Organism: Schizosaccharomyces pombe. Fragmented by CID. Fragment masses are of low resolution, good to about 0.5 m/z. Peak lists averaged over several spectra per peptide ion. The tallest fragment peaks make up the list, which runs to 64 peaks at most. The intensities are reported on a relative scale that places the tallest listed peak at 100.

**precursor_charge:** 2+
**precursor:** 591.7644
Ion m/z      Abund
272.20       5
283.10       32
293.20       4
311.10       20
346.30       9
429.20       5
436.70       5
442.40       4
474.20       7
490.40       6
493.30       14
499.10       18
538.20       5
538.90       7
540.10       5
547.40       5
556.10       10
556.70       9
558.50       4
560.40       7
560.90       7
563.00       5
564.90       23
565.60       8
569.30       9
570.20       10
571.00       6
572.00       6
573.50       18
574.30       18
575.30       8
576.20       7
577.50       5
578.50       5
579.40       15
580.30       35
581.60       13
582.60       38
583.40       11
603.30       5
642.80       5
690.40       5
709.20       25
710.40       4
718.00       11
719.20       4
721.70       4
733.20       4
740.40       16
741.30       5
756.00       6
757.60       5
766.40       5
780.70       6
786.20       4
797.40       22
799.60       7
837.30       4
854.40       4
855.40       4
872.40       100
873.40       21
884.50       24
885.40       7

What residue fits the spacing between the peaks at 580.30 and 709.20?
Gap 128.90: glutamate (E), residue mass 129.04.

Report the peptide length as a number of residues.
9 residues in total.

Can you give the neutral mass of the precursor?
Take the m/z, subtract 1.00728, multiply what remains by 2, and you get 1181.514 Da.

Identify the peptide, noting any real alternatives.
YFYESFGNR
Confidence: firm

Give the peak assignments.
272.20	y2-17
283.10	a2
293.20	b2-18
311.10	b2
346.30	y3 or y6-18^2
474.20	b3
493.30	y4
580.30	y5
582.60	p-18^2
603.30	b4
690.40	b5
709.20	y6
837.30	b6
854.40	y7-18
855.40	y7-17
872.40	y7
873.40	y7 13C

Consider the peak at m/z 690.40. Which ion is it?
m/z 690.40 is due to b5, that is, the first 5 residues (YFYES), charge 1+.

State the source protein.
Serine/threonine-protein phosphatase 2A activator 2 (rrd2, Q9P7H4), residues 124 to 132.

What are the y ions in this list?
y4, y5, y6 and y7.

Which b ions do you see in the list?
b2, b3, b4, b5 and b6.